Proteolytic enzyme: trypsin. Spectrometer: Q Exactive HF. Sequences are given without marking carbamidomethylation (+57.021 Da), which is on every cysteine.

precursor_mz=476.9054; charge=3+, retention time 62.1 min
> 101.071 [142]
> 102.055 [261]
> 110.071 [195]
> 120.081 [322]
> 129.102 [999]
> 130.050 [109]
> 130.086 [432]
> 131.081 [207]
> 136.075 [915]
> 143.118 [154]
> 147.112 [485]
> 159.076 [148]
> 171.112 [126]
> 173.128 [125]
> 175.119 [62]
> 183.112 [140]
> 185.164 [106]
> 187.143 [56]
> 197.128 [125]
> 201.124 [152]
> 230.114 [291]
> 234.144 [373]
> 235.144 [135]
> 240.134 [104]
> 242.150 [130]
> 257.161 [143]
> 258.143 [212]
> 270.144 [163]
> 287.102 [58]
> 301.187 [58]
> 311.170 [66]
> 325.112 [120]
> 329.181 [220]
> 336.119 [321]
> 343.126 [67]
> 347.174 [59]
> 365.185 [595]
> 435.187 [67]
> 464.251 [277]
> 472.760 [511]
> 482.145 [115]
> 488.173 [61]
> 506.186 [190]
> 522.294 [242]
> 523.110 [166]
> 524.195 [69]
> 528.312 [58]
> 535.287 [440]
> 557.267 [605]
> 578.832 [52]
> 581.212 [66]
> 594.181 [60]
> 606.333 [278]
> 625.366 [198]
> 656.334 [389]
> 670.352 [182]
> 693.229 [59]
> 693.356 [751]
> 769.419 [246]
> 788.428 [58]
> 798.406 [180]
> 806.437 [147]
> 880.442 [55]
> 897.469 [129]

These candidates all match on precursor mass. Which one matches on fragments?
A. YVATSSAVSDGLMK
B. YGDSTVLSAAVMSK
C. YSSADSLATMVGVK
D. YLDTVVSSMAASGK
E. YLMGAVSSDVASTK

B = YGDSTVLSAAVMSK. A count of matched b and y ions gives 1 for A, 10 for B, 2 for C, 1 for D and 1 for E.

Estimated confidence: 99%
Interpreted peaks: y1+ (147.112), y2+ (234.144), y3+ (365.185), y4+ (464.251), y5+ (535.287), y6+ (606.333), y7+ (693.356), y8+ (806.437), b3+ (336.119), b5+ (524.195), y1-H2O+ (129.102), y1-NH3+ (130.086), y3-H2O+ (347.174), y8-H2O+ (788.428), b5-H2O+ (506.186), SAA internal (230.114), AAV internal (242.150), SAAV internal (329.181), immonium Y (136.075)